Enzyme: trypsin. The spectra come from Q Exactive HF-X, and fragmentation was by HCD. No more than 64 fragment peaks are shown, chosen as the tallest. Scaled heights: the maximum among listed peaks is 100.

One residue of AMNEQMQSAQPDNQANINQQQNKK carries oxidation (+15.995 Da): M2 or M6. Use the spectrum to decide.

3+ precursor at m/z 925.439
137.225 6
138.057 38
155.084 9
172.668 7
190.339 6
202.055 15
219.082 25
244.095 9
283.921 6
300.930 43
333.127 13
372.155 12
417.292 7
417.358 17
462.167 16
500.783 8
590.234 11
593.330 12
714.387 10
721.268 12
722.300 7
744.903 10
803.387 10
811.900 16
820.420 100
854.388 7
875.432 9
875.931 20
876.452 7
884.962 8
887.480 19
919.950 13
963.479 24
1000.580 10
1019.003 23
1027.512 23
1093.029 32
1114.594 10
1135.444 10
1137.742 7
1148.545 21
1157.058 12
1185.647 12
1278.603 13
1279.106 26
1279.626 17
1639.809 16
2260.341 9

The signal assigned to b2 at 219.082, b4 at 462.167 and y19²⁺ at 1093.029 is compatible with M2 and not with M6. The modification is on M2: AM[+15.9949]NEQMQSAQPDNQANINQQQNKK.

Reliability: very high
Peak annotations:
y7 887.480
y8²⁺ 500.783
y9 1114.594
y10 1185.647
y10²⁺ 593.330
y12²⁺ 714.387
y14 1639.809
y14²⁺ 820.420
y16²⁺ 919.950
y17²⁺ 963.479
y18²⁺ 1027.512
y19²⁺ 1093.029
y20²⁺ 1157.058
y22²⁺ 1278.603
b2 219.082
b3 333.127
b4 462.167
b5 590.234
b6 721.268
b10 1135.444
y14-NH3²⁺ 811.900
y15-H2O²⁺ 875.432
y15-NH3²⁺ 875.931
y18-NH3²⁺ 1019.003
y20-NH3²⁺ 1148.545
b2-CH4SO 155.084
internal-NE 244.095
internal-NEQ 372.155
y22²⁺ isotope 1279.106